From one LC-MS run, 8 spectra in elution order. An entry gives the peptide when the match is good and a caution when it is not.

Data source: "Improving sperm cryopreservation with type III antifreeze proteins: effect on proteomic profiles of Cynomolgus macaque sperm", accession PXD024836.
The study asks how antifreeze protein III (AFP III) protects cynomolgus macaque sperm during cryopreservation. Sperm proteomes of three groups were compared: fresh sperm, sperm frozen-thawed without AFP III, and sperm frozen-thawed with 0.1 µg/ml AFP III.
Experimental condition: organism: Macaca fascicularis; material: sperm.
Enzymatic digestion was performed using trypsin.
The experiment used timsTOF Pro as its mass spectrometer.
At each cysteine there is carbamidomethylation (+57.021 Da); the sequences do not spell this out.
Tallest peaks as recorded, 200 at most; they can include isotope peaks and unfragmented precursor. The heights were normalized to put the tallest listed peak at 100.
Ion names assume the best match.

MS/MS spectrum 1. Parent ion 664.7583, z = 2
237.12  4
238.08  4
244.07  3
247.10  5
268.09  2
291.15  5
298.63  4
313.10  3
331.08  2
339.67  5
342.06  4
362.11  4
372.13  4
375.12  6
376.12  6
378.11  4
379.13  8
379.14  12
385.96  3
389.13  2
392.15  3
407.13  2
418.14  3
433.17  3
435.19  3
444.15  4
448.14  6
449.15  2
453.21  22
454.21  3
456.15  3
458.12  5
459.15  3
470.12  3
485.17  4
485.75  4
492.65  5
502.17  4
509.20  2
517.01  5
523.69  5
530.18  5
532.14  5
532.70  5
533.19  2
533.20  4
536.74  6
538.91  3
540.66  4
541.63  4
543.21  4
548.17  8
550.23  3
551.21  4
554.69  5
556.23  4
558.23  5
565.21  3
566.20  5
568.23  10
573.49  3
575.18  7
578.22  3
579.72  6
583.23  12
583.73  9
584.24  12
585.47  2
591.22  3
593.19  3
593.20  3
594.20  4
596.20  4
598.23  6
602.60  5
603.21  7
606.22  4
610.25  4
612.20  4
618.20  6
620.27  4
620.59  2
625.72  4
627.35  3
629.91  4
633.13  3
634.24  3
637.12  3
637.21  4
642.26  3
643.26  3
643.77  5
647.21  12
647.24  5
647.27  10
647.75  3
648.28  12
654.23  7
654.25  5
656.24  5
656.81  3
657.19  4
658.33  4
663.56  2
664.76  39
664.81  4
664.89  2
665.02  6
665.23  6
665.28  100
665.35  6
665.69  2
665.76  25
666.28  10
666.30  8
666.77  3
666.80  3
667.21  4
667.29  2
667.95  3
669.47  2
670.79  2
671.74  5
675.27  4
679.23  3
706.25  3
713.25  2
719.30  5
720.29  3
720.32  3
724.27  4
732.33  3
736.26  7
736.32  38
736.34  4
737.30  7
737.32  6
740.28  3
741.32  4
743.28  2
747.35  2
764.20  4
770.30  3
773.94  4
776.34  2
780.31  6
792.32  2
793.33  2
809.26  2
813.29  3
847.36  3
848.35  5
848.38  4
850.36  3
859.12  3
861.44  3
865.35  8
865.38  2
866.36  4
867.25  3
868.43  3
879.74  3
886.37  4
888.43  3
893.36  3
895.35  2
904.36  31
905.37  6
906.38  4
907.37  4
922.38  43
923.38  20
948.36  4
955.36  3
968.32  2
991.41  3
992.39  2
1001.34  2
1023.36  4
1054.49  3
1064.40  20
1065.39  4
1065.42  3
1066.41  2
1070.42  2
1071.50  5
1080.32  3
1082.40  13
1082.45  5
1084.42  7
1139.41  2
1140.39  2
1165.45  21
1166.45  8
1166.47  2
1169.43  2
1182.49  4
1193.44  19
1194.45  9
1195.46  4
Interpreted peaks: 922.38 is y8 | 664.76 is precursor++ | 904.36 is y8-H2O | 453.21 is y3 | 1165.45 is y10 | 923.38 is y8 13C | 1064.40 is y9-H2O | 1082.40 is y9 | 584.24 is y10++ 13C2 | 379.14 is a3 | 583.23 is y10++ | 568.23 is y4 | 647.27 is y5-H2O | 583.73 is y10++ 13C | 1166.45 is y10 13C | 865.35 is y7 | 575.18 is b5-H2O | 247.10 is b2 | 532.70 is y9-H2O++ | 719.30 is y6-NH3 | 656.24 is precursor-NH3++ | 848.35 is y7-NH3 | 533.20 is y9-H2O++ 13C | 551.21 is y4-NH3 | 736.34 is y6 | 1065.39 is y9-H2O 13C | 454.21 is y3 13C | 435.19 is y3-H2O | 550.23 is y4-H2O | 593.19 is b5 | 847.36 is y7-H2O | 389.13 is b3-H2O | 407.13 is b3 | 533.19 is y9-NH3++ | 743.28 is b7-H2O
Shortlist: {"YT[-18.0106]CGEAPDYDR": "uncertain, 60%", "YTCGE[-18.0106]APDYDR": "outside chance, 20%"}

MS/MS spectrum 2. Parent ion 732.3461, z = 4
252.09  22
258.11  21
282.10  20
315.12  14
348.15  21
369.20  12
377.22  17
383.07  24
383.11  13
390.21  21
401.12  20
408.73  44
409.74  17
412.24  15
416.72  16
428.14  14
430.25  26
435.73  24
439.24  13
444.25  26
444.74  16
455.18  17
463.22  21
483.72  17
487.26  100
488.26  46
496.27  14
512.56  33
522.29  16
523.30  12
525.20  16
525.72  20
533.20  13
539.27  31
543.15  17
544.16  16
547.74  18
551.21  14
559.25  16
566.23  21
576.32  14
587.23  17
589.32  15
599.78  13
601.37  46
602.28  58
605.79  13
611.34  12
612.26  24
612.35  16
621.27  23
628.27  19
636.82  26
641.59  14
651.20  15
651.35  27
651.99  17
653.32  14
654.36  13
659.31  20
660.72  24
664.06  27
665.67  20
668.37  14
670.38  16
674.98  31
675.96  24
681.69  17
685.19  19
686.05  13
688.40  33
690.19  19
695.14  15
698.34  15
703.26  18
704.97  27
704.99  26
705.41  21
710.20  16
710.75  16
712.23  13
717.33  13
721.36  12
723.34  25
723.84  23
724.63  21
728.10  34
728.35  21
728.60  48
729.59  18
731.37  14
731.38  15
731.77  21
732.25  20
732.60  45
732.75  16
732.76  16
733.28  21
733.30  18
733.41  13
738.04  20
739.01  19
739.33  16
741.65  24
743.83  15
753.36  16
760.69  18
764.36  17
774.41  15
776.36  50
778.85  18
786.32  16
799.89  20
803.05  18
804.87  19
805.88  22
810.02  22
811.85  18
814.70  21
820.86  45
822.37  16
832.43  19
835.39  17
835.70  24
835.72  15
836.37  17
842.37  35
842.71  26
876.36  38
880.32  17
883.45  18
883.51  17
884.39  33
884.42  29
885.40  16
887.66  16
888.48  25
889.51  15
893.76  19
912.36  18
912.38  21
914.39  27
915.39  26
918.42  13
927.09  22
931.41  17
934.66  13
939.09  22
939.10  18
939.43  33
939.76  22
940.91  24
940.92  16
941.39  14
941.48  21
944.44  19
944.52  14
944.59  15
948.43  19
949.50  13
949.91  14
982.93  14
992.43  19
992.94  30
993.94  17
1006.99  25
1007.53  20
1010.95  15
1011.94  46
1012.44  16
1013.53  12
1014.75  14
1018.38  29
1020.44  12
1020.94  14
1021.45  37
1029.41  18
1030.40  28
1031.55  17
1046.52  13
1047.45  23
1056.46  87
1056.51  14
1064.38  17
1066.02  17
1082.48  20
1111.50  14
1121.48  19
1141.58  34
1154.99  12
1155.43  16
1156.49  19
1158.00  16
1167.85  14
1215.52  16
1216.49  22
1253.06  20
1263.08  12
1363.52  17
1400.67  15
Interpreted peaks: 487.26 is y4 | 728.60 is precursor-NH3++++ 13C2 | 488.26 is y4 13C | 601.37 is b5 | 1011.94 is y19-NH3++ | 408.73 is b7++ | 1141.58 is b11-H2O | 728.10 is precursor-NH3++++ | 688.40 is b6 | 884.39 is y16++ | 914.39 is y8 | 444.25 is b8++ | 915.39 is y8 13C | 1006.99 is b19++ | 435.73 is b8-NH3++ | 1047.45 is y20-NH3++ | 728.35 is precursor-NH3++++ 13C | 390.21 is y3 | 1253.06 is y24-NH3++ | 799.89 is b15++ | 948.43 is y17++ | 1029.41 is y9 | 811.85 is y15-NH3++ | 1031.55 is b10 | 1012.44 is y19-NH3++ 13C | 444.74 is b8++ 13C | 1215.52 is y11 | 670.38 is b6-H2O | 428.14 is int. DS[-18.0106]EN | 982.93 is y18-H2O++ | 1020.94 is y19++ 13C | 1111.50 is y21-NH3++ | 944.52 is b9 | 1020.44 is y19++ | 1013.53 is b10-H2O | 1154.99 is y22-NH3++
Shortlist: {"IYKPVSQAGSQQSSHLSVDDS[-18.0106]ENPSQR": "outside chance, 15%", "IYKPVSQAGSQQSSHLSVDD[-18.0106]SENPSQR": "outside chance, 15%", "IYKPVSQAGSQQSSHLSVDDSE[-18.0106]NPSQR": "outside chance, 10%"}

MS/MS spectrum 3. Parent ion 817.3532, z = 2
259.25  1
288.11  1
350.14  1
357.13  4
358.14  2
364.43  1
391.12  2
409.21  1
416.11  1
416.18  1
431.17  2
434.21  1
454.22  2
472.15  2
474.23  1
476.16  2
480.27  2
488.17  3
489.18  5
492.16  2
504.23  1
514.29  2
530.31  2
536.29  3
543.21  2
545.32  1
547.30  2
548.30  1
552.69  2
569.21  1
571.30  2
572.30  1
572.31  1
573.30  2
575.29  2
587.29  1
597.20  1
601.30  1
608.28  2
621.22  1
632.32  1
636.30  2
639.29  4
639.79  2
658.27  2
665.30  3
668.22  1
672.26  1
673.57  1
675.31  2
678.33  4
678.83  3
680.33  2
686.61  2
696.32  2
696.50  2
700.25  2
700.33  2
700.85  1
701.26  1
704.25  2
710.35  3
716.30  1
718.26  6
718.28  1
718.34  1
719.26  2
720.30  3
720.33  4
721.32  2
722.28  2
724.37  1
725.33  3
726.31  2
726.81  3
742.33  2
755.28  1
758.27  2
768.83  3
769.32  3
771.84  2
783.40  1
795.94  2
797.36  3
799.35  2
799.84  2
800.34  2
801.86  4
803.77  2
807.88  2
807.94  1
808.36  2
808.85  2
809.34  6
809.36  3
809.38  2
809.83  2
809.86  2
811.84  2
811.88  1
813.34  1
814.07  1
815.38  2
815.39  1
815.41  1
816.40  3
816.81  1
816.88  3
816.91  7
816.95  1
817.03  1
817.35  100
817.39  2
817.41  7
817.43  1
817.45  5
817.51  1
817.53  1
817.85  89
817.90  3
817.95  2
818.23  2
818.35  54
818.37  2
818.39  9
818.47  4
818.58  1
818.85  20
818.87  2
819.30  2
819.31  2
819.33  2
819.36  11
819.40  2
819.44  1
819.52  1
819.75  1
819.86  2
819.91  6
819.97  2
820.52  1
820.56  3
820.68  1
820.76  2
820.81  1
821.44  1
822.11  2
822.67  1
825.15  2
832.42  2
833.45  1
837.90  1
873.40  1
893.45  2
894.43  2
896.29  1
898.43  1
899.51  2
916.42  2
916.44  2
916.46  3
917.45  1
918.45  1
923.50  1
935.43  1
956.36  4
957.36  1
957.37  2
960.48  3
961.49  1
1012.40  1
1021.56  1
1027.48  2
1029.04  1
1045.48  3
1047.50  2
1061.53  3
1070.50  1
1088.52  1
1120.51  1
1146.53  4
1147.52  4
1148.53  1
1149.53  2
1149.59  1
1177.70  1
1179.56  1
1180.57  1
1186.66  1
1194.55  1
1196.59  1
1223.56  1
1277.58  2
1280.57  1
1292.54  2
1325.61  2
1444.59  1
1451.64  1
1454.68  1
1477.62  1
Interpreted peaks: 817.35 is precursor++ | 718.26 is b7 | 1146.53 is y9 | 639.29 is y10++ | 678.33 is y5 | 956.36 is b9 | 357.13 is b4 | 725.33 is y12++ | 1045.48 is y8 | 768.83 is y13++ | 916.46 is y7 | 488.17 is b5 | 809.36 is precursor-NH3++ 13C | 639.79 is y10++ 13C | 808.85 is precursor-NH3++ | 957.37 is b9 13C | 719.26 is b7 13C | 391.12 is int. SGDM | 1277.58 is y10 | 819.31 is b8 | 547.30 is y4 | 809.86 is precursor-NH3++ 13C2 | 808.36 is precursor-H2O++ | 700.25 is b7-H2O | 1027.48 is y8-H2O | 701.26 is b7-H2O 13C | 716.30 is y12-H2O++ | 957.36 is b9 13C | 434.21 is y3 | 504.23 is int. MLCV | 898.43 is y7-H2O | 815.39 is y6
Shortlist: {"PSGDMTETHMLCVR": "secure, 99%"}
Mods: only the fixed ones
Molecular formula: C65H108N20O23S3
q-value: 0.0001

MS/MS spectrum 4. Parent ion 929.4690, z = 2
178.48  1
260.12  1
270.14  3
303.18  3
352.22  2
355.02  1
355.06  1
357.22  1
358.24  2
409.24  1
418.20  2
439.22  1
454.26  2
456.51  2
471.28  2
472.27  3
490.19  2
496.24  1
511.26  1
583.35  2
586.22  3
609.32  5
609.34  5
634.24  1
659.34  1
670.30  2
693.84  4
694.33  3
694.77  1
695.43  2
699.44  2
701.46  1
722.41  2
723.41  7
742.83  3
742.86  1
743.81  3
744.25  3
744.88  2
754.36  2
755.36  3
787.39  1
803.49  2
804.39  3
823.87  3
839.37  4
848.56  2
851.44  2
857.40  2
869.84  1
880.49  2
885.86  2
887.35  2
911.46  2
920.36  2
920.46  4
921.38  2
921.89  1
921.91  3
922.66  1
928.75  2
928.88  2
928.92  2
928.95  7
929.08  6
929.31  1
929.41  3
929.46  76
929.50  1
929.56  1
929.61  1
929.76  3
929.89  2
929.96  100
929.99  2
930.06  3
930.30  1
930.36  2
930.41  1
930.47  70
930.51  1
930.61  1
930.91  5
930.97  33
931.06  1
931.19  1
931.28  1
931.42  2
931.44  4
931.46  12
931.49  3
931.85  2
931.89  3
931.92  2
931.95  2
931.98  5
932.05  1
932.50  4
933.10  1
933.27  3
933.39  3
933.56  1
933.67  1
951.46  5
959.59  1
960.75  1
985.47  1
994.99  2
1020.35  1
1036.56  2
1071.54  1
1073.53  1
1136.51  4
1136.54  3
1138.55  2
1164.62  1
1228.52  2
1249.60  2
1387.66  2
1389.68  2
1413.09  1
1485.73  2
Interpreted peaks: 609.34 is b6 | 920.46 is precursor-H2O++ | 693.84 is y13++ | 1136.54 is y11 | 303.18 is y3 | 472.27 is b5 | 694.33 is y13++ 13C | 454.26 is b5-H2O | 1249.60 is y12 | 722.41 is b7 | 1485.73 is y14 | 418.20 is y4 | 1071.54 is b10 | 787.39 is y8 | 260.12 is b3 | 659.34 is y7
Shortlist: {"ASTLVHLGEYQAAVDGAR": "secure, 99%"}
Mods: none
Molecular formula: C80H128N24O27
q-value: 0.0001

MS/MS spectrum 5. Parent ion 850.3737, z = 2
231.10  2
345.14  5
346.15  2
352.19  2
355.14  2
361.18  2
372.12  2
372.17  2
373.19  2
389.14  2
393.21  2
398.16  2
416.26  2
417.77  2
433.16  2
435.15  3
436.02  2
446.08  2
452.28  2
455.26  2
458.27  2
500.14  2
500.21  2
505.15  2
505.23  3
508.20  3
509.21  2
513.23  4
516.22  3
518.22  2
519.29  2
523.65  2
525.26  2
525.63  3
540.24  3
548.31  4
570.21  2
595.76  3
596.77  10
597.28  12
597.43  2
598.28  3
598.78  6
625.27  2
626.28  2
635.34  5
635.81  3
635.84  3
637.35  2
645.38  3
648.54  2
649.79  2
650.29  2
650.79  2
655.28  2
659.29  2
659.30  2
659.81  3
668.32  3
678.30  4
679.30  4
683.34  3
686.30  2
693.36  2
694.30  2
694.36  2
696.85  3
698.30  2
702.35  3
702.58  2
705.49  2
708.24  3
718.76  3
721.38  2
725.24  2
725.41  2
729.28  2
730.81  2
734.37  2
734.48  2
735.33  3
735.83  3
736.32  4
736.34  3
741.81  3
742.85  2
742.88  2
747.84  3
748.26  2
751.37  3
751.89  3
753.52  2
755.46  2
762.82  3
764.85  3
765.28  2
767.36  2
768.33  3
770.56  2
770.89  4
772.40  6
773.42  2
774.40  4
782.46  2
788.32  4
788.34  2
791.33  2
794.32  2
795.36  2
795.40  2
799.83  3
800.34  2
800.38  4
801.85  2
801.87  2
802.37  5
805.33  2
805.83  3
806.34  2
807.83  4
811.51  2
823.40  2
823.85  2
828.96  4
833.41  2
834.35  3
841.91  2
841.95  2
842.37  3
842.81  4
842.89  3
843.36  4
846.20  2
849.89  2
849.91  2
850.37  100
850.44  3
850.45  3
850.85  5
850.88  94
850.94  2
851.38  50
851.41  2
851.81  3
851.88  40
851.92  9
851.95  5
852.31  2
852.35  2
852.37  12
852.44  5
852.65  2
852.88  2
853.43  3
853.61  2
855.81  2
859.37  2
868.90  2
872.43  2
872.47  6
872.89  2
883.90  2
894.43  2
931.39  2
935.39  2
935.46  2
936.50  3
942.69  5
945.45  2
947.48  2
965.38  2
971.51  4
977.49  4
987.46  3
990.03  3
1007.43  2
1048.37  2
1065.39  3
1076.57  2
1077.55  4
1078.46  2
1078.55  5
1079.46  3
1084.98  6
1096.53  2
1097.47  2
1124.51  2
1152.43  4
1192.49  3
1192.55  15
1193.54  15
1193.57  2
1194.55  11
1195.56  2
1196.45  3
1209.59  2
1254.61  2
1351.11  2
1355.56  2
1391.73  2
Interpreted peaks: 850.37 is precursor++ | 1192.55 is y9 | 597.28 is y9++ 13C | 596.77 is y9++ | 772.40 is y6 | 635.34 is y5 | 345.14 is b3 | 1152.43 is b9 | 548.31 is y4 | 678.30 is y10++ | 508.20 is b4 | 1065.39 is b8 | 736.34 is y11++ 13C2 | 735.83 is y11++ 13C | 799.83 is y12++ | 735.33 is y11++ | 748.26 is b6-NH3 | 765.28 is b6 | 791.33 is y12-NH3++ | 231.10 is b2 | 935.46 is y7 | 1048.37 is b8-NH3 | 1078.46 is y8-NH3
Shortlist: {"TENYPCYHSYLPR": "secure, 99%"}
Mods: only the fixed ones
Molecular formula: C76H106N20O23S
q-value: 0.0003

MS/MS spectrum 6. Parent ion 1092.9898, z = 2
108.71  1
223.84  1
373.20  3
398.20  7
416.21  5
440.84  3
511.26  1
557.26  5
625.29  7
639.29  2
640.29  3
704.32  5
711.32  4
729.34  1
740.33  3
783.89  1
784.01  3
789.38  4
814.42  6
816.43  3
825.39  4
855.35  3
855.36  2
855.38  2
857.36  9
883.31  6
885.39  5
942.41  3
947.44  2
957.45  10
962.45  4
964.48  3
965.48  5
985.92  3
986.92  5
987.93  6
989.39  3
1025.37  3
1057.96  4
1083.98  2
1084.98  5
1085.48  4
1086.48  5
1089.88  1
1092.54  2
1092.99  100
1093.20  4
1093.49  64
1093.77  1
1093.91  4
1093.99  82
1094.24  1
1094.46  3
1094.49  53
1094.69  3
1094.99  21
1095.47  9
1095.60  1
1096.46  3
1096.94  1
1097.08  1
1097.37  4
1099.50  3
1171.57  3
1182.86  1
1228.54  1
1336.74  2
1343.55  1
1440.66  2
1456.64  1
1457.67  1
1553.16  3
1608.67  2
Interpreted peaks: 1092.99 is precursor++ | 1093.99 is precursor++ 13C2 | 1093.49 is precursor++ 13C | 1094.49 is precursor++ 13C3 | 957.45 is b9 | 398.20 is b4-H2O | 416.21 is b4 | 885.39 is y15++ | 1086.48 is b10 | 825.39 is b8-NH3 | 711.32 is b7-H2O | 1099.50 is y9 | 942.41 is y16++ | 985.92 is y17++ | 855.38 is y7 | 639.29 is y5 | 1083.98 is precursor-H2O++ | 729.34 is b7 | 1456.64 is y12 | 1228.54 is y10 | 1343.55 is y11
Shortlist: {"TLSNPSELDELMSEEAYEK": "secure, 99%"}
Mods: none
Molecular formula: C92H145N21O38S
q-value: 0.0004

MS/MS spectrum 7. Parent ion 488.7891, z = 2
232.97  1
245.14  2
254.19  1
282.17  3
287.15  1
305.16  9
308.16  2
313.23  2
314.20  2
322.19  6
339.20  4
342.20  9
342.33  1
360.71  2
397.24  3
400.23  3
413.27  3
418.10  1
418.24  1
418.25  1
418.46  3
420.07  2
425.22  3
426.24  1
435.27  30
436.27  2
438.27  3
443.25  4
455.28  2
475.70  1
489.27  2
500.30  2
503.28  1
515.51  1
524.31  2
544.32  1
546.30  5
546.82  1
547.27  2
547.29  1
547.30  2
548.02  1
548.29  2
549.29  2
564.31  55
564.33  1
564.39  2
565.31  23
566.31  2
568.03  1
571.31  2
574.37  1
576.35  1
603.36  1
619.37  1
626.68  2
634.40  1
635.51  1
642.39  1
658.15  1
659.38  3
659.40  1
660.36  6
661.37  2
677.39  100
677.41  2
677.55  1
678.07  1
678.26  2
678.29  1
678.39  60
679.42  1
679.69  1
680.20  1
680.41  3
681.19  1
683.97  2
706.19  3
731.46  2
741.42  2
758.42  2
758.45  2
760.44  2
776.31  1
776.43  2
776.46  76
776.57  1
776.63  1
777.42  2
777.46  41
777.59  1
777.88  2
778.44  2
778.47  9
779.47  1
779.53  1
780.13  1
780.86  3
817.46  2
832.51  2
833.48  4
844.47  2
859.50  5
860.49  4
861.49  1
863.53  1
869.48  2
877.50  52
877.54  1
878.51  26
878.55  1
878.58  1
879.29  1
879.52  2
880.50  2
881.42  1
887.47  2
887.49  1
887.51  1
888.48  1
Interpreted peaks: 677.39 is y5 | 776.46 is y6 | 564.31 is y4 | 877.50 is y7 | 435.27 is y3 | 878.51 is y7 13C | 565.31 is y4 13C | 305.16 is y2-NH3 | 342.20 is int. VLE | 660.36 is y5-NH3 | 322.19 is y2 | 546.30 is y4-H2O | 859.50 is y7-H2O | 339.20 is y5++ | 860.49 is y7-H2O 13C | 659.38 is y5-H2O | 413.27 is b4 | 455.28 is int. VLEL | 566.31 is y4 13C2 | 661.37 is y5-NH3 13C | 758.45 is y6-H2O | 436.27 is y3 13C | 314.20 is int. TVL | 503.28 is int. LELF | 861.49 is y7-H2O 13C2
Shortlist: {"VTVLELFR": "secure, 99%"}
Mods: none
Molecular formula: C46H77N11O12
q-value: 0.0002

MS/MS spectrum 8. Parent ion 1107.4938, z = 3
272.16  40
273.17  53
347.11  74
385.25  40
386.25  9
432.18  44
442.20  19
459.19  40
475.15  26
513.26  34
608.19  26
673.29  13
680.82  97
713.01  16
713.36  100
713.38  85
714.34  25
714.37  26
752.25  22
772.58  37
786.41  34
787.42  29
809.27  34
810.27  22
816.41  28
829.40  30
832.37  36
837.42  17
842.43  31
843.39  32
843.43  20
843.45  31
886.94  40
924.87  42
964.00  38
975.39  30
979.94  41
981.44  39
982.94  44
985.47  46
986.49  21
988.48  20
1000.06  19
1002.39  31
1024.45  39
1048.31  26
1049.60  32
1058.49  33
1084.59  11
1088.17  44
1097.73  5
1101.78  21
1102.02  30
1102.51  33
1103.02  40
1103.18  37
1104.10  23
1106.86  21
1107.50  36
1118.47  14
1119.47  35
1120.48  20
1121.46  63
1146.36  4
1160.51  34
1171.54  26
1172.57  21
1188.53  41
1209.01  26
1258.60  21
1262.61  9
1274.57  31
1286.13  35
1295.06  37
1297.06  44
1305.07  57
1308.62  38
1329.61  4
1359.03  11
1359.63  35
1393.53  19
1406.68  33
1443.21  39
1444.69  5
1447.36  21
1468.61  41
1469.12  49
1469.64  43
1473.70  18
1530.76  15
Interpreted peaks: 713.38 is y6 | 985.47 is y9 | 385.25 is y3 | 1103.02 is y20++ 13C2 | 1443.21 is y28++ | 1107.50 is precursor+++ | 1359.63 is y12 | 809.27 is b9 | 1102.51 is y20++ 13C | 1102.02 is y20++ | 608.19 is b6 | 1171.54 is y10 | 810.27 is b9 13C | 752.25 is b8 | 1258.60 is y11 | 1393.53 is b14 | 1118.47 is b12 | 386.25 is y3 13C
Shortlist: {"STCSGDSGGPLVCDGVLQ[+0.9840]GITSWGSQPCALPR": "uncertain, 55%", "STCSGDSGGPLVCDGVLQGITSWGSQPCALPR with an M+1 precursor": "outside chance, 15%", "STCSGDSGGPLVCDGVLQGITSWGSQ[+0.9840]PCALPR": "outside chance, 5%"}